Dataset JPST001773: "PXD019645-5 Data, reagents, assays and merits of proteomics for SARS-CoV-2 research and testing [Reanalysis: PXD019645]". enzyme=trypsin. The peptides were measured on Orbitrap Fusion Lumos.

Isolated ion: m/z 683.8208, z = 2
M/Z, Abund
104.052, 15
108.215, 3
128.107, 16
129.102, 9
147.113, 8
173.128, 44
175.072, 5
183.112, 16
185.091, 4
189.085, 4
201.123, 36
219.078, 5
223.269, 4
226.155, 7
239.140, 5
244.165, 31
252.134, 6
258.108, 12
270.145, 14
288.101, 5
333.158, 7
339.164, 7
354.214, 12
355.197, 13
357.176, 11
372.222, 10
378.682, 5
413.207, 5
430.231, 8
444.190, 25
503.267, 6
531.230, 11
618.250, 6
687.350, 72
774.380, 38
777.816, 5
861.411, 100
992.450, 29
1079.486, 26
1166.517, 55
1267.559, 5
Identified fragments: 147.113 = y1 +K, 244.165 = y2 +P, 372.222 = y3 +Q, 503.267 = y4 +M, 687.350 = y6 +PS, 774.380 = y7 +S, 861.411 = y8 +S, 992.450 = y9 +M, 1079.486 = y10 +S, 1166.517 = y11 +S, 1267.559 = y12 +T, 201.123 = b2 +VT, 129.102 = y1-18, 226.155 = y2-18, 354.214 = y3-18, 355.197 = y3-17, 378.682 = y7-18^2+, 183.112 = b2-18, 270.145 = b3-18, 357.176 = b4-18, 173.128 = a2, 175.072 = int(SS), 185.091 = int(SP), 219.078 = int(SM), 444.190 = int(PSMQ), 104.052 = immonium M
Best match: VTSSMSSPSMQPK (confidence 0.99)
Mods: none
Elemental formula: C55H95N15O21S2
Cleavages seen: 11 of 12
Precursor neutral mass: 1365.627 Da
Stretches of unproven order: P8-S9